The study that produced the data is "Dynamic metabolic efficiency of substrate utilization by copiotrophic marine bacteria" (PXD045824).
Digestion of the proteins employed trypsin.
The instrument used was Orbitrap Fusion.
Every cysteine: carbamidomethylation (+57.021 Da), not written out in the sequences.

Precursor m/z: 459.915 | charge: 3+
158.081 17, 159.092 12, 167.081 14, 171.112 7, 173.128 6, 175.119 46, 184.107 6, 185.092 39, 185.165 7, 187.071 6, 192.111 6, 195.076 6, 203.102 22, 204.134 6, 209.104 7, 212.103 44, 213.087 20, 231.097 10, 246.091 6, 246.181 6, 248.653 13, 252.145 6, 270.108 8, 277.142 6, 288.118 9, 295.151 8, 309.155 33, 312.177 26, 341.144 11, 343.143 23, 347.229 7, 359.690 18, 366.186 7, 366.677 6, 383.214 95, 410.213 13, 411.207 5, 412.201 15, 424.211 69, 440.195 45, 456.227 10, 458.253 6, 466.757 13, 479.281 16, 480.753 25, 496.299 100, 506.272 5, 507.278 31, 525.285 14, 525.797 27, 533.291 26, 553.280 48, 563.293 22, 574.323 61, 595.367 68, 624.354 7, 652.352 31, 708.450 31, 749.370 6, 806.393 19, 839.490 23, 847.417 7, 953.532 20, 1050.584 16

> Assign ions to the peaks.
175.119 [y_1 +R], 312.177 [y_2 +H], 383.214 [y_3 +A], 192.111 [y_3^2], 496.299 [y_4 +I], 248.653 [y_4^2], 595.367 [y_5 +V], 708.450 [y_6 +L], 839.490 [y_7 +M], 953.532 [y_8 +N], 1050.584 [y_9 +P], 525.797 [y_9^2], 574.323 [y_10^2 +P], 231.097 [b_2 +ET], 295.151 [y_2-17], 366.186 [y_3-17], 213.087 [b_2-18], 203.102 [a_2], 184.107 [internal PN-28], 209.104 [internal AH], 212.103 [internal PN], 246.091 [internal NM], 309.155 [internal PPN], 343.143 [internal PNM], 440.195 [internal PPNM], 456.227 [internal PNML], 553.280 [internal PPNML], 652.352 [internal PPNMLV]

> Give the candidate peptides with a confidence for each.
{"ETPPNMLVIAHR": "99%"}

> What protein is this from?
Peptide/opine/nickel uptake family ABC transporter, periplasmic substrate-binding protein (SPO1543, Q5LT71, Ruegeria pomeroyi), residues 29 to 40.